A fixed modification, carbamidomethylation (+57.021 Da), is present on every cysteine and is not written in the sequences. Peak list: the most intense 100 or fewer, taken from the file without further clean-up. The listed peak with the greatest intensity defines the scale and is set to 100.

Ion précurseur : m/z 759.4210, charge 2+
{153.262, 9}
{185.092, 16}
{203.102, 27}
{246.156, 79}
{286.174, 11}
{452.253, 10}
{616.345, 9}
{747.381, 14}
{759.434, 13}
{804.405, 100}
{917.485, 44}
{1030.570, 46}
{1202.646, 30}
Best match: TTITALLGMALADAR
Confidence: 99%
Close rivals: none
Chemical formula: C65H116N18O21S | Precursor mass error: -0.6 ppm | Explained intensity: 92% | Cleavages seen: 8 of 14 | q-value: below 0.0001 | Measured neutral mass: 1516.827 Da | Residues the ladder does not order: T4-A5, A10-D13, A14-R15
Peak identities: 804.405 y8, 246.156 y2, 1030.570 y10, 917.485 y9, 1202.646 y12, 203.102 b2, 185.092 b2-H2O, 747.381 y7, 286.174 int ITA, 616.345 y6

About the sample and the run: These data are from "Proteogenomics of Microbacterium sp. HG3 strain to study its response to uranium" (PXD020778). The origin of the sample is Microbacterium sp. Conditions of this sample: strain: HG3. Proteolytic enzyme: trypsin. Spectrometer: Q Exactive HF.